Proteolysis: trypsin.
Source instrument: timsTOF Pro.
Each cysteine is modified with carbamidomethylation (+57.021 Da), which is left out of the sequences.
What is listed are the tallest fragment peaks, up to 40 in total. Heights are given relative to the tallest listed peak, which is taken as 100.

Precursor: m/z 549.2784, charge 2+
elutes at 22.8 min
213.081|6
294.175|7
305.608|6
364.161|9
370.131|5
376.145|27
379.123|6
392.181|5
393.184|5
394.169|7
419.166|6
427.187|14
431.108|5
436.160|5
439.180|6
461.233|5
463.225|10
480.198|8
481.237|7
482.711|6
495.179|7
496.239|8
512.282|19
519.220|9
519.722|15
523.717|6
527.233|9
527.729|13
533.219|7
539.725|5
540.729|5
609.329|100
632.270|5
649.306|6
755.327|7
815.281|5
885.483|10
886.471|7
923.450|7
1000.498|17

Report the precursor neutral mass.
From (m/z − 1.00728) × 2 we get 1096.542 Da.

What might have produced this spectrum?
PDYIPHEVK, 0.99

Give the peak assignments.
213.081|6 b(2)
294.175|7 unassigned
305.608|6 unassigned
364.161|9 int. PHE
370.131|5 unassigned
376.145|27 b(3)
379.123|6 unassigned
392.181|5 unassigned
393.184|5 unassigned
394.169|7 unassigned
419.166|6 unassigned
427.187|14 unassigned
431.108|5 unassigned
436.160|5 unassigned
439.180|6 unassigned
461.233|5 unassigned
463.225|10 int. PHEV
480.198|8 unassigned
481.237|7 unassigned
482.711|6 unassigned
495.179|7 unassigned
496.239|8 unassigned
512.282|19 y(4)
519.220|9 unassigned
519.722|15 unassigned
523.717|6 unassigned
527.233|9 unassigned
527.729|13 unassigned
533.219|7 unassigned
539.725|5 unassigned
540.729|5 unassigned
609.329|100 y(5)
632.270|5 unassigned
649.306|6 unassigned
755.327|7 unassigned
815.281|5 unassigned
885.483|10 y(7)
886.471|7 unassigned
923.450|7 unassigned
1000.498|17 y(8)

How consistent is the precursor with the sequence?
Error -11.9 ppm vs. calculated m/z 549.2849.

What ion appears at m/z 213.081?
The peak at m/z 213.081 comes from b(2), that is, the first 2 residues (PD), charge 1+.

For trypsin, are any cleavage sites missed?
Zero.